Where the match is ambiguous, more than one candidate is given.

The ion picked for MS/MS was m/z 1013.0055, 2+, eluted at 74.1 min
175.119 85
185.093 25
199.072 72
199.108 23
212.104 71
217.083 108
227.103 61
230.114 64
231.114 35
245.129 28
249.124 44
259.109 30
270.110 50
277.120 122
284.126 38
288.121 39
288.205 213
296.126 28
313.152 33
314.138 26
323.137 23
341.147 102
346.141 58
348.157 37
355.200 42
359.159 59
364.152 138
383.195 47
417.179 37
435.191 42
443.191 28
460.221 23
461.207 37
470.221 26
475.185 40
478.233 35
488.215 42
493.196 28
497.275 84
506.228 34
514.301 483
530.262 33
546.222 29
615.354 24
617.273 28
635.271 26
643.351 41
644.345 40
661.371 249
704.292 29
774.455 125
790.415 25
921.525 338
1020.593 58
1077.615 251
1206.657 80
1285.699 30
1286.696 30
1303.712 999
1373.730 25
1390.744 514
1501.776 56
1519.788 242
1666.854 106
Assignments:
- 1303.712: y11
- 1390.744: y12
- 514.301: y4
- 921.525: y7
- 1077.615: y9
- 661.371: y5
- 1519.788: y13
- 288.205: y2
- 364.152: internal-SEF
- 774.455: y6
- 277.120: internal-EF
- 217.083: internal-SE
- 1666.854: y14
- 341.147: b4-H2O
- 175.119: y1
- 497.275: y4-NH3
- 1206.657: y10
- 199.072: internal-SE-H2O
- 212.104: b3-H2O
- 230.114: b3
- 227.103: internal-PE
- 359.159: b4
- 346.141: internal-SEF-H2O
- 1020.593: y8
- 1501.776: y13-H2O
- 270.110: internal-ASE-H2O
- 383.195: internal-PEGV
- 249.124: internal-EF-CO
- 435.191: internal-ASEF
- 488.215: b5-H2O
- 643.351: internal-PEGVFL
- 644.345: y5-NH3
- 288.121: internal-ASE
- 284.126: internal-PEG
- 461.207: internal-FESP
- 478.233: a5
- 506.228: b5
- 530.262: internal-PEGVF
- 1286.696: y11-NH3
- 259.109: internal-EF-H2O
- 1285.699: y11-H2O
- 704.292: b7-H2O
- 245.129: internal-FP
- 296.126: internal-ESP-H2O
- 493.196: internal-SEFE
- 314.138: internal-ESP
- 635.271: b6
- 185.093: internal-SP
- 199.108: internal-PE-CO
Assignment: AASEFESPEGVFLFPELR, 0.99
Modified residues: none
Chemical formula: C94H137N21O29
Explained intensity: 92%
Bond coverage: 14 of 17
Protein: Calsyntenin-1 (CLSTN1, A0A6J2DKL7)
Residues: 666-683
Protein's organism: Zalophus californianus
Observed mass: 2023.996 Da

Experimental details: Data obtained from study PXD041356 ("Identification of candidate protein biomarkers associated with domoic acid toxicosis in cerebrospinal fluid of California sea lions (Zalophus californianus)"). The sample was taken from Zalophus californianus. Protein digestion was performed with trypsin. The instrument used was Orbitrap Fusion Lumos.